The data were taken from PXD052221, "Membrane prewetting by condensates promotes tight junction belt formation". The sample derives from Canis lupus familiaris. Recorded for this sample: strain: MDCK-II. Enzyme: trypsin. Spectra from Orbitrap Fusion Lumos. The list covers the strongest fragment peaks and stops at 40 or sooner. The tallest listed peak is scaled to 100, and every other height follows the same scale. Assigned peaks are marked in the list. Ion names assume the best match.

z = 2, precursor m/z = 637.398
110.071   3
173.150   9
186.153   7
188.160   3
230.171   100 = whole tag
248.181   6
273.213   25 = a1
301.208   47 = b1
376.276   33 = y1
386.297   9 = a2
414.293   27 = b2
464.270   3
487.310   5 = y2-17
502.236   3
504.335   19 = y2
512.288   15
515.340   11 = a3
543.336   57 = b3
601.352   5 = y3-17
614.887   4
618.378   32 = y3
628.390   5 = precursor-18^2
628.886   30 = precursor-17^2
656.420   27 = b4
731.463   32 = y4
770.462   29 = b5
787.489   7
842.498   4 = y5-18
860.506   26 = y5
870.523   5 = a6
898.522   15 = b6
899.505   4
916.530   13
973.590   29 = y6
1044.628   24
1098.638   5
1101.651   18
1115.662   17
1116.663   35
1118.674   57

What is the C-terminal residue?
Lysine, i.e. K.

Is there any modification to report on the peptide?
The answer is yes: a TMT 6/10/11-plex tag on the N-terminus and a TMT 6/10/11-plex tag on K7.

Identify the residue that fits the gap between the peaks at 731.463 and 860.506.
The gap comes to 129.043. The residue that fits is glutamate (E), residue mass 129.043.

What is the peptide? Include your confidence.
[TMT6plex]-ALELNQK[TMT6plex]
Confidence: high
Competing matches: none found

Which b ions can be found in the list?
b1, b2, b3, b4, b5 and b6.

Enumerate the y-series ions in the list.
y1, y2, y3, y4, y5 and y6.